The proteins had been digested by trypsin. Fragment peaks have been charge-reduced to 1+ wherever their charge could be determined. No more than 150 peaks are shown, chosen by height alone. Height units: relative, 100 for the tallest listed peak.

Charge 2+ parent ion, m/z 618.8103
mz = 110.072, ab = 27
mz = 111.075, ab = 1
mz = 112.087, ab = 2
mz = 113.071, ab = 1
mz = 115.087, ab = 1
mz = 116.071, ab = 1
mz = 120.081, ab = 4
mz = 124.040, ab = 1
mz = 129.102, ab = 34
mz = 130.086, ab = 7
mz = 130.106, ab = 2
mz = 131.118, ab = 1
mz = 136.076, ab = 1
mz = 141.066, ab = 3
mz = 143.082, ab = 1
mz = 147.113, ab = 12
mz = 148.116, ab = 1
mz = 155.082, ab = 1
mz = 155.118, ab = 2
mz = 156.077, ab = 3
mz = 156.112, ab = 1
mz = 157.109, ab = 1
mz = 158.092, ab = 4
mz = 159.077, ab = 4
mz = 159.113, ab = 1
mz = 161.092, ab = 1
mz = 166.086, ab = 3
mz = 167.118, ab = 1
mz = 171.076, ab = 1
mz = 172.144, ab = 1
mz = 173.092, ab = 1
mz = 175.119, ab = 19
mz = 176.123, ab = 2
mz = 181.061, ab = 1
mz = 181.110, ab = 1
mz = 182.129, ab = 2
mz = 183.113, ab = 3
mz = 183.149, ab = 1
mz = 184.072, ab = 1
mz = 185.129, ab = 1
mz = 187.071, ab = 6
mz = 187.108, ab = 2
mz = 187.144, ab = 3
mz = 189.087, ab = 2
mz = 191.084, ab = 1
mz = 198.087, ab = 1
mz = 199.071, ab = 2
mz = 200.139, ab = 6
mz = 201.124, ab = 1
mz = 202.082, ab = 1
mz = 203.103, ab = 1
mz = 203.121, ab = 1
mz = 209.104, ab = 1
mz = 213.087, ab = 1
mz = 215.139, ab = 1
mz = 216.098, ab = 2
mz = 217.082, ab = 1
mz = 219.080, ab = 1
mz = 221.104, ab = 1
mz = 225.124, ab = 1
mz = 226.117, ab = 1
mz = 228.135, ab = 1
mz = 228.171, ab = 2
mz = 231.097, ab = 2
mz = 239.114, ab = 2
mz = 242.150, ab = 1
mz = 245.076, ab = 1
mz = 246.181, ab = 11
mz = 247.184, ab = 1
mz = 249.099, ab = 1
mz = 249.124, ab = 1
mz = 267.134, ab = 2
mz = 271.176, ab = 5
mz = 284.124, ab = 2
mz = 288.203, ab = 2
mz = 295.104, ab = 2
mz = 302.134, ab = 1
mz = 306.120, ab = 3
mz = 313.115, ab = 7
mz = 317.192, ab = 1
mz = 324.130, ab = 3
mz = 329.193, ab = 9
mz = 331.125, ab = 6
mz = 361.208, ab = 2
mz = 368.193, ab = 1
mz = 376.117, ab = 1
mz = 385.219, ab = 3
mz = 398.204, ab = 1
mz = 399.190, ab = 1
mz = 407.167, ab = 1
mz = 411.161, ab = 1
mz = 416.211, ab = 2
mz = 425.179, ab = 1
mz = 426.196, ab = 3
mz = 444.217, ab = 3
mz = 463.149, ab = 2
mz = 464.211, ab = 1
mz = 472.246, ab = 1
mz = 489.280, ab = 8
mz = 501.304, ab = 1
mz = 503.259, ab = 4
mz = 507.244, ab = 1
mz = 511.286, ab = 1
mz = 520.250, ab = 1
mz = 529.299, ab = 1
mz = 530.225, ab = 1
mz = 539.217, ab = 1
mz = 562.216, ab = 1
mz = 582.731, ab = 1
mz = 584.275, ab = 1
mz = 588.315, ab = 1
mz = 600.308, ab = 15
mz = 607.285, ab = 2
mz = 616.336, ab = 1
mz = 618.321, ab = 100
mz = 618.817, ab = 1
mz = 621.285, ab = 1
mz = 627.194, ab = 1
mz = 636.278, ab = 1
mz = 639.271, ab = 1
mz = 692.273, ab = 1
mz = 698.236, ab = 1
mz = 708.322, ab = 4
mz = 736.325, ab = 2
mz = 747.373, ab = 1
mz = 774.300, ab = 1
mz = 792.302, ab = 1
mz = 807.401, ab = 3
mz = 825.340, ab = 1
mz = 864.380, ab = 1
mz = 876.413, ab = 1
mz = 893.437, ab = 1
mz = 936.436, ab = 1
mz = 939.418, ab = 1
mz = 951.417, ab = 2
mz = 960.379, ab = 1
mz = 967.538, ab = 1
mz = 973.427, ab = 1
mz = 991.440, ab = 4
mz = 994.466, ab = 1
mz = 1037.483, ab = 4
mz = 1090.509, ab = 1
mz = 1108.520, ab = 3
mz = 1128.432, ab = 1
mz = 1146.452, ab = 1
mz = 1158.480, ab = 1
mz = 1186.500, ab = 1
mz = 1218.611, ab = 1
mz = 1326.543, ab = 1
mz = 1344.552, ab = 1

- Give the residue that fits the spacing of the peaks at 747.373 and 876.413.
  Subtraction gives 129.040, which matches the residue mass of glutamate (E) (129.043).

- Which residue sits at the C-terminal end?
  K = lysine.

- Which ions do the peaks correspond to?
  147.11  y1
246.18  y2
361.21  y3
708.32  y6
936.44  y8
1037.48  y9
1108.52  y10
200.14  b2
529.30  b5
616.34  b6
747.37  b7
876.41  b8
991.44  b9
1090.51  b10
129.10  y1-H2O
130.09  y1-NH3
228.17  y2-H2O
472.25  y4-H2O
182.13  b2-H2O
183.11  b2-NH3
511.29  b5-H2O
973.43  b9-H2O
172.14  a2
501.30  a5
284.12  internal-ATE-H2O
302.13  internal-ATE
376.12  internal-MED
463.15  internal-SMED
130.11  y1-H2O 13C
148.12  y1 13C
247.18  y2 13C

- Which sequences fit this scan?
  KATEVSMEDVK
Reliability: 99%
Alternative assignments: -